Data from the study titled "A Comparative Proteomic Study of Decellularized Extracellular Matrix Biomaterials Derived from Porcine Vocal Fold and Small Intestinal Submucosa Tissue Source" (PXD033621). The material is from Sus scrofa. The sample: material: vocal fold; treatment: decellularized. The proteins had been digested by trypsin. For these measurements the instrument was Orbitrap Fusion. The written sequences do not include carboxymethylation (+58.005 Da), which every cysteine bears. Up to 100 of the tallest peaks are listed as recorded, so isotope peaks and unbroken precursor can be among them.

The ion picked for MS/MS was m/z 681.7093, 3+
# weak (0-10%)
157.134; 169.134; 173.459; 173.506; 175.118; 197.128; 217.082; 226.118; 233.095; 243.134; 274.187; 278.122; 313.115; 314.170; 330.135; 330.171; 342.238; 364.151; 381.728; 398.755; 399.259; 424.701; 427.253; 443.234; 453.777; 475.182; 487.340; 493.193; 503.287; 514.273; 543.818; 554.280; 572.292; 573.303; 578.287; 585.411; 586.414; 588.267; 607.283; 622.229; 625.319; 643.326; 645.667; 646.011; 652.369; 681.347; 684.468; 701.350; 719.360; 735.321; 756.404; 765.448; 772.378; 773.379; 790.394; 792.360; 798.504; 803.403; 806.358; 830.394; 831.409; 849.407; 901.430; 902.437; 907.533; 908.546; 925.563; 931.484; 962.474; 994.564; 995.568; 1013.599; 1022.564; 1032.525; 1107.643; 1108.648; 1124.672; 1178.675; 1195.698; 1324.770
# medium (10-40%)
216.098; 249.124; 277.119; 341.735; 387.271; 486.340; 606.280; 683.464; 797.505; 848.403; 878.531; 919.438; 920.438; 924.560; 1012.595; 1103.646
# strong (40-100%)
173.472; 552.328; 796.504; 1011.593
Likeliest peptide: FESEILEAISQNPVVIVR [confident]
Modifications: none | Elemental formula: C92H151N23O29 | Calculated monoisotopic mass: 2042.1048 Da | Mass error: +0.6 ppm
Peak annotations:
- 175.118: y1
- 274.187: y2
- 387.271: y3
- 486.340: y4
- 585.411: y5
- 341.735: y6(2+)
- 796.504: y7
- 398.755: y7(2+)
- 924.560: y8
- 1011.593: y9
- 1124.672: y10
- 1324.770: y12
- 277.119: b2
- 364.151: b3
- 493.193: b4
- 606.280: b5
- 719.360: b6
- 848.403: b7
- 919.438: b8
- 1032.525: b9
- 907.533: y8-NH3
- 994.564: y9-NH3
- 1107.643: y10-NH3
- 475.182: b4-H2O
- 588.267: b5-H2O
- 701.350: b6-H2O
- 830.394: b7-H2O
- 901.430: b8-H2O
- 249.124: a2
- 169.134: int. PV-CO
- 197.128: int. PV
- 216.098: int. SQ
- 217.082: int. ES
- 243.134: int. EI
- 314.170: int. LEA
- 427.253: int. ILEA
- 278.122: b2 13C
- 342.238: y6(2+) 13C
- 399.259: y7(2+) 13C
- 487.340: y4 13C
- 586.414: y5 13C
- 607.283: b5 13C
- 797.505: y7 13C
- 798.504: y7 13C2
- 849.407: b7 13C
- 902.437: b8-H2O 13C
- 920.438: b8 13C
- 925.563: y8 13C
- 995.568: y9-NH3 13C
- 1012.595: y9 13C
- 1013.599: y9 13C2
- 1108.648: y10-NH3 13C